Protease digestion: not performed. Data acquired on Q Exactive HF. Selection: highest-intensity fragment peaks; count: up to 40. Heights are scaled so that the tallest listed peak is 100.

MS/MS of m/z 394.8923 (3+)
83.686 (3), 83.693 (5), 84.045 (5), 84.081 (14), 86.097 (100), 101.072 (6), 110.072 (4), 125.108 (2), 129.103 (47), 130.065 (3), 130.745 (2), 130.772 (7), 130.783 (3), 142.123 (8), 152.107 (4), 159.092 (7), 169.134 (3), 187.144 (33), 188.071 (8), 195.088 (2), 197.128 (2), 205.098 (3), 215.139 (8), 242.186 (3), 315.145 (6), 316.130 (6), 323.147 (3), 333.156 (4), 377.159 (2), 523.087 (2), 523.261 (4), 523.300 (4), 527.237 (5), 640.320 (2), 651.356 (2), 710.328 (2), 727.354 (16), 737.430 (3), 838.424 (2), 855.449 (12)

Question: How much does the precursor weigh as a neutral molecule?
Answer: Take the m/z, subtract 1.00728, multiply what remains by 3, and you get 1181.655 Da.

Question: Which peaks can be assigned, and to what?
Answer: 84.045: imm Q-NH3, 84.081: imm K-NH3, 86.097: imm L/I, 101.072: imm Q, 110.072: imm H, 159.092: imm W, 187.144: a2, 195.088: GH internal, 197.128: b2-H2O, 205.098: y1, 215.139: b2, 242.186: IK internal, 315.145: y2-H2O, 316.130: y2-NH3, 323.147: GHQ internal, 333.156: y2, 527.237: y4, 640.320: y5, 710.328: y6-NH3, 727.354: y6, 838.424: y7-NH3, 855.449: y7

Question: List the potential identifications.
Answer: LTIKSIGHQW
Estimated probability: 0.99

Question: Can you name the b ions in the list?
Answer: b2.

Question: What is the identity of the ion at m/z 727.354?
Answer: Peak m/z 727.354 -> y6: the last 6 residues (SIGHQW), charge 1+.

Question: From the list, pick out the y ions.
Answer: y1, y2, y4, y5, y6 and y7.

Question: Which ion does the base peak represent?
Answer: m/z 86.097 corresponds to imm L/I, i.e. the immonium ion of leucine or isoleucine.